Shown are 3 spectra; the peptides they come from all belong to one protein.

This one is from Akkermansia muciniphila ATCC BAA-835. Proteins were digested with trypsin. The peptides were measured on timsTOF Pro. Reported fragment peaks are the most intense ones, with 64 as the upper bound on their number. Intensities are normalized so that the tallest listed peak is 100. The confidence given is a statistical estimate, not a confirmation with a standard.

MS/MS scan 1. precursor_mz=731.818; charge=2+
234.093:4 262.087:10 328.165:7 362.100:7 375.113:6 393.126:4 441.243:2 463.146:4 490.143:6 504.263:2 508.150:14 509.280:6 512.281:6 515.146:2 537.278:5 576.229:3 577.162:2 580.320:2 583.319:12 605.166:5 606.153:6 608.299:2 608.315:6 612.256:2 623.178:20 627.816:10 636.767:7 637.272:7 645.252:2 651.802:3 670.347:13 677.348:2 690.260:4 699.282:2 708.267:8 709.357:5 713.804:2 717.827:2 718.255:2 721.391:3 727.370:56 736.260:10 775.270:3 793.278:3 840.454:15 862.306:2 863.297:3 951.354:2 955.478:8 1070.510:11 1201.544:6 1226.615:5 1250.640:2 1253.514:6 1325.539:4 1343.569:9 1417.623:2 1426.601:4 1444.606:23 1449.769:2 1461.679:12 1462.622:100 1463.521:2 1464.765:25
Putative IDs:
#1 C(+57.02)TMDDIGSAAIHAT (prob. 99%)
Marked peaks: 234.093 (a2), 262.087 (b2), 328.165 (y3), 362.100 (int. MDD), 375.113 (b3-H2O), 393.126 (b3), 441.243 (y4), 463.146 (int. TMDD), 490.143 (b4-H2O), 508.150 (b4), 512.281 (y5), 583.319 (y6), 605.166 (b5-H2O), 623.178 (b5), 636.767 (b12++), 637.272 (b12++ isotope), 651.802 (y13++), 670.347 (y7), 708.267 (a6), 709.357 (y8-H2O), 718.255 (b6-H2O), 727.370 (y8), 736.260 (b6), 775.270 (b7-H2O), 793.278 (b7), 840.454 (y9), 862.306 (b8-H2O), 951.354 (b9), 955.478 (y10), 1070.510 (y11), 1201.544 (y12), 1325.539 (b13-H2O), 1343.569 (b13), 1462.622 (parent)

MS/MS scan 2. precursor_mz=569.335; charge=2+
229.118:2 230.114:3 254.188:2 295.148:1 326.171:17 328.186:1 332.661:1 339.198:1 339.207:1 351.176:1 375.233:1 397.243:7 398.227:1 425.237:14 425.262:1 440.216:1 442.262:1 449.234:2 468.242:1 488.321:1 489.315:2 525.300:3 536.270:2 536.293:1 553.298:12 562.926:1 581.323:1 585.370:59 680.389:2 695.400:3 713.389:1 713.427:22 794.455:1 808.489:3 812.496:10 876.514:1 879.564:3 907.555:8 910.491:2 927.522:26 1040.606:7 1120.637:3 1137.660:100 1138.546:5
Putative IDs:
#1 PLDVQPIISR (prob. 99%)
Marked peaks: 229.118 (int. LD), 326.171 (b3), 328.186 (int. LDV), 375.233 (y3), 397.243 (a4), 425.237 (b4), 440.216 (int. DVQP), 488.321 (y4), 525.300 (a5), 536.270 (b5-NH3), 553.298 (b5), 585.370 (y5), 713.427 (y6), 812.496 (y7), 876.514 (b8), 910.491 (y8-NH3), 927.522 (y8), 1040.606 (y9), 1137.660 (parent)

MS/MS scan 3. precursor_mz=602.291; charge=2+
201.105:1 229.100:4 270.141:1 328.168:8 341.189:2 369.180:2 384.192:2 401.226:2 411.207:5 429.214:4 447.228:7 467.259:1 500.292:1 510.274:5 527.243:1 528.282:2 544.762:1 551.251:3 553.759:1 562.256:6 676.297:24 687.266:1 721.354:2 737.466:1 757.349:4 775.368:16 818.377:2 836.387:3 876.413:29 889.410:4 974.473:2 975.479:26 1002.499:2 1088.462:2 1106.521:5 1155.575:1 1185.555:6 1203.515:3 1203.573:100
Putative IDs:
#1 PMVTVNDSGGAR (prob. 99%)
Marked peaks: 201.105 (a2), 229.100 (b2), 328.168 (b3), 411.207 (b4-H2O), 429.214 (b4), 447.228 (y5), 510.274 (b5-H2O), 528.282 (b5), 544.762 (y11-H2O++), 553.759 (y11++), 562.256 (y6), 676.297 (y7), 757.349 (b7), 775.368 (y8), 876.413 (y9), 975.479 (y10), 1106.521 (y11), 1203.573 (parent)

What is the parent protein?
Carboxyl transferase (Amuc_0201, B2UM96).

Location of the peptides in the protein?
PMVTVNDSGGAR (124-135), CTMDDIGSAAIHAT (210-223), PLDVQPIISR (284-293).

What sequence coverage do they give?
The peptides cover 36 of the 521 residues, i.e. 7%.